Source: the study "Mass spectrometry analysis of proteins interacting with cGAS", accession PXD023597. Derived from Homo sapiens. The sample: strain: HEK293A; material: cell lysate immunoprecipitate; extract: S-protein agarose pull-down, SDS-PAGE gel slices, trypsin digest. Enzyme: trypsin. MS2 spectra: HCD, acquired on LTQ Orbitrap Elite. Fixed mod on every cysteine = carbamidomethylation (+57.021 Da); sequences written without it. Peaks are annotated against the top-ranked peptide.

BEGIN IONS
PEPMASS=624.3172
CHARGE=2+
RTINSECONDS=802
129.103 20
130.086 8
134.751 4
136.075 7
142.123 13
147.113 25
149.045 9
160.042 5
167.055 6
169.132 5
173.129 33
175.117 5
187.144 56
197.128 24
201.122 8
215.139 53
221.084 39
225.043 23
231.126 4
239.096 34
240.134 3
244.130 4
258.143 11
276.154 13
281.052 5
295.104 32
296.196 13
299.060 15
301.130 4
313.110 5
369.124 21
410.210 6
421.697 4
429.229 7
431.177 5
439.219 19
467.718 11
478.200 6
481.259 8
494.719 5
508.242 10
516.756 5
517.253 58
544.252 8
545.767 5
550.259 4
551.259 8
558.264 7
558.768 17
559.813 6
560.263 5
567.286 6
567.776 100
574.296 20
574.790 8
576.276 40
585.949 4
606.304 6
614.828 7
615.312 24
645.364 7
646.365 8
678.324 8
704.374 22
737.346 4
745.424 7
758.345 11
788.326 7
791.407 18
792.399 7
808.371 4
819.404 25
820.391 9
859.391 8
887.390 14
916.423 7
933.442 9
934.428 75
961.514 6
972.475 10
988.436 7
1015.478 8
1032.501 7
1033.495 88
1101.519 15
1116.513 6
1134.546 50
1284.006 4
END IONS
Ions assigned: 147.113: y1, 276.154: y2, 439.219: y3, 576.276: y4, 704.374: y5, 819.404: y6, 410.210: y6++, 934.428: y7, 467.718: y7++, 1033.495: y8, 517.253: y8++, 1134.546: y9, 567.776: y9++, 215.139: b2, 429.229: b4, 544.252: b5, 972.475: b8, 1101.519: b9, 551.259: b9++, 129.103: y1-H2O, 130.086: y1-NH3, 258.143: y2-H2O, 558.264: y4-H2O, 916.423: y7-H2O, 1015.478: y8-H2O, 508.242: y8-H2O++, 558.768: y9-H2O++, 197.128: b2-H2O, 296.196: b3-H2O, 791.407: b7-H2O, 792.399: b7-NH3, 187.144: a2, 615.312: prec-H2O++, 173.129: int(TV-CO), 201.122: int(TV), 244.130: int(DK), 301.130: int(HY), 431.177: int(TVDD), 136.075: immonium Y
Sequences that fit:
  ITVDDKHYQ(deam)K (confidence 0.99)
Precursor error: +0.4 ppm
Intensity explained: 67%
Bond coverage: 9 of 9
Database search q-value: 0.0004
From protein: Alpha-S2-casein (CSN1S2, P02663)
Neutral mass: 1246.620 Da
Order not fixed by the main ion series: none